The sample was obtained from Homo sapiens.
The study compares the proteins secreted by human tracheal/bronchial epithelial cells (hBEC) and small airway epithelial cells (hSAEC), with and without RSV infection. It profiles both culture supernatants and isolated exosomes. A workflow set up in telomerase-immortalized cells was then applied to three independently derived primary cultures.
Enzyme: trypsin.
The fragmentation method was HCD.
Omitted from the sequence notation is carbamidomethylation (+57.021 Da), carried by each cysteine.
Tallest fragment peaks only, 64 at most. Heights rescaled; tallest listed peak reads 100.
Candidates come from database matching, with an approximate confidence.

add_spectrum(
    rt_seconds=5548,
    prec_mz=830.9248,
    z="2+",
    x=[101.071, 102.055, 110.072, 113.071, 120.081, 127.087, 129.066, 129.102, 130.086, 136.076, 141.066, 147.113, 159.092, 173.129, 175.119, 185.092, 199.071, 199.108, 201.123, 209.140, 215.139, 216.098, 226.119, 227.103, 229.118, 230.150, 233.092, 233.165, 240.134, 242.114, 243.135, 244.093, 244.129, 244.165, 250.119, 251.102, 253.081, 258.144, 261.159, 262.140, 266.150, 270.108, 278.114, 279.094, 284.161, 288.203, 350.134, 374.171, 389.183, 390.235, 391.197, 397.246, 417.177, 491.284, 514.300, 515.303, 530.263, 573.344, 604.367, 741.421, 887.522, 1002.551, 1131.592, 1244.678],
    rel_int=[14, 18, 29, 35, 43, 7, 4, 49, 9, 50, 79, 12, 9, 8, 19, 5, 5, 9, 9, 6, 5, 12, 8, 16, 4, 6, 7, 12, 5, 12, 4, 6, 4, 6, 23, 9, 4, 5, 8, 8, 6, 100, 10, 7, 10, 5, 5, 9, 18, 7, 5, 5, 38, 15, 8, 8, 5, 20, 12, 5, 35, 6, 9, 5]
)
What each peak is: 147.113 (y1); 262.140 (y2); 390.235 (y3); 491.284 (y4); 604.367 (y5); 887.522 (y8); 1002.551 (y9); 1131.592 (y10); 1244.678 (y11); 141.066 (b1); 270.108 (b2); 417.177 (b3); 530.263 (b4); 129.102 (y1-H2O); 130.086 (y1-NH3); 244.129 (y2-H2O); 113.071 (a1); 242.114 (a2); 389.183 (a3); 185.092 (int(PS)); 215.139 (int(LT)); 230.150 (int(TK)); 233.165 (int(FL-CO)); 243.135 (int(LE)); 261.159 (int(FL)); 266.150 (int(PSV-H2O)); 284.161 (int(PSV)); 397.246 (int(PSVL)); 102.055 (immonium E); 120.081 (immonium F)
Plausible peptides:
1. (carb)-PEFLEDPSVLTKDK (confidence 0.99)
Modifications: carbamylation on the N-terminus | Intensity explained: 62% | Bond coverage: 11 of 13 | Organism: Homo sapiens | Neutral mass: 1659.835 Da